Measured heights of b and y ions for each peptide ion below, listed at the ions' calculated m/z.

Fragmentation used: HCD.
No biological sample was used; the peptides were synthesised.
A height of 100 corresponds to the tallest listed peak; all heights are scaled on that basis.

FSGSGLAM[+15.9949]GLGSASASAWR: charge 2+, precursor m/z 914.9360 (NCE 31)
• 175.119/12 = y1
• 235.108/5 = b2
• 292.129/3 = b3
• 361.198/13 = y2
• 379.161/3 = b4
• 432.235/11 = y3
• 436.183/5 = b5
• 503.259/4 = y10(2+)
• 519.267/15 = y4
• 549.267/7 = b6
• 590.305/10 = y5
• 605.288/3 = y12(2+)
• 620.304/7 = b7
• 677.337/22 = y6
• 748.374/19 = y7
• 767.339/3 = b8
• 797.886/2 = y17(2+)
• 824.361/2 = b9
• 835.406/21 = y8
• 892.427/100 = y9
• 937.445/4 = b10
• 1005.511/18 = y10
• 1062.533/76 = y11
• 1209.568/32 = y12
• 1280.605/33 = y13
• 1393.689/3 = y14
• 1450.711/5 = y15

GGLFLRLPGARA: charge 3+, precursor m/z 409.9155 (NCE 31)
• 115.050/2 = b2
• 228.134/5 = b3
• 236.137/4 = y5(2+)
• 370.730/7 = y7(2+)
• 374.215/5 = y4
• 427.272/42 = y8(2+)
• 427.766/17 = b8(2+)
• 456.277/2 = b9(2+)
• 471.267/17 = y5
• 500.806/100 = y9(2+)
• 557.348/10 = y10(2+)
• 584.352/4 = y6
• 644.388/4 = b6

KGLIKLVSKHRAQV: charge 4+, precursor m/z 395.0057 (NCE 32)
• 118.086/21 = y1
• 186.124/5 = b2
• 246.145/5 = y2
• 299.208/32 = b3
• 305.675/34 = y5(2+)
• 369.722/16 = y6(2+)
• 412.292/34 = b4
• 413.238/79 = y7(2+)
• 426.938/3 = y11(3+)
• 444.626/11 = b12(3+)
• 462.772/79 = y8(2+)
• 464.633/3 = y12(3+)
• 473.283/34 = y4
• 483.640/18 = y13(3+)
• 519.314/66 = y9(2+)
• 540.387/13 = b5
• 583.362/39 = y10(2+)
• 610.342/100 = y5
• 639.904/8 = y11(2+)
• 738.437/16 = y6
• 825.469/50 = y7
• 924.537/11 = y8
• 1037.621/3 = y9

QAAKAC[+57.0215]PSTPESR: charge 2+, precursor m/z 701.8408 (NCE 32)
• 175.119/7 = y1
• 200.103/18 = b2
• 262.151/26 = y2
• 271.140/20 = b3
• 470.272/8 = b5
• 488.246/16 = y4
• 566.774/23 = y10(2+)
• 589.294/8 = y5
• 602.293/22 = y11(2+)
• 630.303/10 = b6
• 773.379/100 = y7
• 933.409/62 = y8
• 1004.447/80 = y9
• 1132.542/22 = y10
• 1203.579/19 = y11

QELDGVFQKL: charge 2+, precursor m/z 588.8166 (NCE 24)
• 132.102/19 = y1
• 258.108/34 = b2
• 260.197/56 = y2
• 371.193/16 = b3
• 388.255/25 = y3
• 460.266/22 = y8(2+)
• 523.269/16 = b9(2+)
• 535.324/100 = y4
• 634.392/9 = y5
• 642.309/16 = b6
• 691.414/53 = y6
• 806.441/62 = y7
• 917.436/16 = b8
• 919.525/69 = y8

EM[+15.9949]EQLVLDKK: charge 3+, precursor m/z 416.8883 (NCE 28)
• 138.108/8 = y2(2+)
• 147.113/8 = y1
• 195.621/2 = y3(2+)
• 252.163/17 = y4(2+)
• 275.208/48 = y2
• 277.085/7 = b2
• 301.697/8 = y5(2+)
• 358.239/6 = y6(2+)
• 390.235/31 = y3
• 406.128/3 = b3
• 422.269/3 = y7(2+)
• 486.790/18 = y8(2+)
• 503.319/100 = y4
• 534.186/23 = b4
• 560.308/4 = y9(2+)
• 602.387/31 = y5
• 647.271/23 = b5
• 715.471/9 = y6

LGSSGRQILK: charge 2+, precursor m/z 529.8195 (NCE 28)
• 147.113/66 = y1
• 171.113/21 = b2
• 258.145/7 = b3
• 260.197/42 = y2
• 343.683/10 = b7(2+)
• 373.281/3 = y3
• 400.225/27 = b8(2+)
• 401.251/6 = y7(2+)
• 444.767/34 = y8(2+)
• 456.767/7 = b9(2+)
• 473.277/70 = y9(2+)
• 558.299/4 = b6
• 686.358/24 = b7
• 714.462/13 = y6
• 799.442/83 = b8
• 801.494/12 = y7
• 888.526/26 = y8
• 912.526/100 = b9
• 945.548/40 = y9

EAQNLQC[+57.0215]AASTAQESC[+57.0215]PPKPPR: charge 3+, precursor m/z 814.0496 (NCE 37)
• 175.119/27 = y1
• 201.087/5 = b2
• 272.172/21 = y2
• 329.146/15 = b3
• 346.216/11 = y6(2+)
• 369.224/100 = y3
• 443.188/8 = b4
• 556.273/8 = b5
• 594.372/16 = y5
• 684.331/10 = b6
• 691.425/91 = y6
• 763.375/8 = y14(2+)
• 798.894/6 = y15(2+)
• 851.456/25 = y7
• 938.488/39 = y8
• 1067.530/38 = y9
• 1195.589/32 = y10
• 1266.626/25 = y11
• 1367.674/13 = y12
• 1454.706/22 = y13
• 1525.743/8 = y14
• 1596.780/6 = y15

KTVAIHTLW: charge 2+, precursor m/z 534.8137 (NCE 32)
• 205.097/68 = y1
• 230.150/13 = b2
• 318.181/38 = y2
• 325.703/51 = b6(2+)
• 329.218/4 = b3
• 376.227/100 = b7(2+)
• 400.255/9 = b4
• 419.229/1 = y3
• 432.769/19 = b8(2+)
• 513.340/29 = b5
• 556.288/50 = y4
• 650.398/34 = b6
• 669.372/12 = y5
• 740.409/19 = y6
• 751.446/35 = b7
• 839.477/28 = y7
• 864.530/21 = b8
• 940.525/34 = y8

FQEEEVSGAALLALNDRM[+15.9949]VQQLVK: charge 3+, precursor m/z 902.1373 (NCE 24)
• 147.113/3 = y1
• 276.134/74 = b2
• 405.177/26 = b3
• 534.219/14 = b4
• 663.262/11 = b5
• 680.374/3 = y11(2+)
• 715.893/6 = y12(2+)
• 762.330/11 = b6
• 772.435/6 = y13(2+)
• 828.977/6 = y14(2+)
• 864.495/11 = y15(2+)
• 900.014/9 = y16(2+)
• 928.525/40 = y17(2+)
• 972.041/89 = y18(2+)
• 1021.575/43 = y19(2+)
• 1086.096/37 = y20(2+)
• 1150.618/37 = y21(2+)
• 1215.139/100 = y22(2+)